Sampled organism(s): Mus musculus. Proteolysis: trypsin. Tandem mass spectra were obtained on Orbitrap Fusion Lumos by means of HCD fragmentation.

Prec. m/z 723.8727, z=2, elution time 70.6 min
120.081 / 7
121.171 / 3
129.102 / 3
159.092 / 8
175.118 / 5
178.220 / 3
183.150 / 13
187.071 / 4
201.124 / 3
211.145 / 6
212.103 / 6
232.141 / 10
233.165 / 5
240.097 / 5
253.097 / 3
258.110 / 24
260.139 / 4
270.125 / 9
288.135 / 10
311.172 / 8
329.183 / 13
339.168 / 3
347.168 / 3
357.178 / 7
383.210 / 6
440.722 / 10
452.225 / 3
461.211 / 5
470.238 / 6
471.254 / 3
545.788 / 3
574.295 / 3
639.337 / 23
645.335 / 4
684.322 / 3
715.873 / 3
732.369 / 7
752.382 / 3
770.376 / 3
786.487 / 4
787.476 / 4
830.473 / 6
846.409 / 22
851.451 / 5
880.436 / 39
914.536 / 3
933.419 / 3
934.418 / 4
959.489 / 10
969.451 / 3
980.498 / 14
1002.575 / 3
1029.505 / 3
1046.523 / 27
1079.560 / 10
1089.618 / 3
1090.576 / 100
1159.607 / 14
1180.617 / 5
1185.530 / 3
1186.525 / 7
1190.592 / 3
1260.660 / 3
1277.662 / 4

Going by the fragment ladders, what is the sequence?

The precursor, m/z 723.8727 with charge state 2+, has neutral mass 1445.731 Da.

Reading the y ions from the C-terminus, with water plus a proton (19.018) as the start:
y1 175.118: +156.100 = R
y2 232.141: +57.023 = G
y3 347.168: +115.027 = D
y4 461.211: +114.043 = N
y5 574.295: +113.084 = L/I
y6 645.335: +71.040 = A
y7 732.369: +87.034 = S
y8 846.409: +114.040 = N
y9 959.489: +113.080 = L/I
y10 1046.523: +87.034 = S
y11 1159.607: +113.084 = L/I
y12 1260.660: +101.053 = T
Whole peptide (MH+) minus the last y ion: 186.08 = W

WTISINSAINDGR matches; calculated mass 1445.726 Da. Telling L from I takes more than these masses.

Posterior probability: 99%
Fragment assignments:
1046.523,y10
846.409,y8
1159.607,y11
288.135,b2
232.141,y2
959.489,y9
270.125,b2-H2O
159.092,immonium W
732.369,y7
383.210,b3-H2O
470.238,b4-H2O
461.211,y4
175.118,y1
645.335,y6
260.139,a2
574.295,y5
1260.660,y12
347.168,y3
1029.505,y10-NH3